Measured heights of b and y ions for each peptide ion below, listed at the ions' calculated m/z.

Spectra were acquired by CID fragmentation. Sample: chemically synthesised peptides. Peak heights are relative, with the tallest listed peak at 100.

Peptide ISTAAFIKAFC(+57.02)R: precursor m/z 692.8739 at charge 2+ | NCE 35
302.17 2 b3
335.15 8 y2
373.21 6 b4
397.72 2 y6++
416.75 1 b8++
444.25 7 b5
471.25 13 y7++
482.22 32 y3
506.77 20 y8++
525.80 1 b10++
542.29 29 y9++
553.26 99 y4
591.31 17 b6
592.82 85 y10++
605.82 2 b11++
636.33 82 y11++
681.35 96 y5
704.40 6 b7
794.43 85 y6
832.49 4 b8
903.53 19 b9
941.50 100 y7
1012.54 51 y8
1050.60 6 b10
1083.58 14 y9
1184.62 10 y10
1210.63 8 b11
1271.66 2 y11

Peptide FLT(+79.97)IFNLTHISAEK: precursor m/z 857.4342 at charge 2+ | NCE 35
261.16 5 b2
276.16 3 y2
347.19 5 y3
393.21 2 y7++
434.22 37 y4
442.17 24 b3
449.75 2 y8++
547.31 20 y5
555.26 10 b4
580.31 17 y10++
584.28 3 b9++
636.85 43 y11++
640.83 5 b10++
684.37 49 y6
702.33 12 b5
719.86 18 b12++
727.36 38 y12++
783.90 16 y13++
784.38 33 b13++
785.42 83 y7
816.37 18 b6
898.50 32 y8
929.45 5 b7
1012.54 64 y9
1030.50 5 b8
1159.61 100 y10
1167.56 11 b9
1272.69 49 y11
1280.64 13 b10
1367.68 3 b11
1438.71 3 b12
1453.71 8 y12
1566.79 5 y13
1567.76 8 b13

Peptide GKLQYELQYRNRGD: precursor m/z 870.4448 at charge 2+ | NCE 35
299.21 5 b3
347.17 7 y3
416.73 1 b7++
427.27 9 b4
461.21 21 y4
511.26 7 y8++
562.29 5 b9++
575.78 2 y9++
590.33 12 b5
617.31 5 y5
640.34 5 b10++
657.32 16 y10++
697.36 5 b11++
719.37 22 b6
721.34 16 y11++
775.42 100 b12++
777.89 47 y12++
780.37 10 y6
803.93 47 b13++
832.46 22 b7
841.93 11 y13++
908.43 4 y7
960.51 12 b8
1021.52 21 y8
1123.58 11 b9
1150.56 4 y9
1279.68 31 b10
1313.62 4 y10
1393.72 6 b11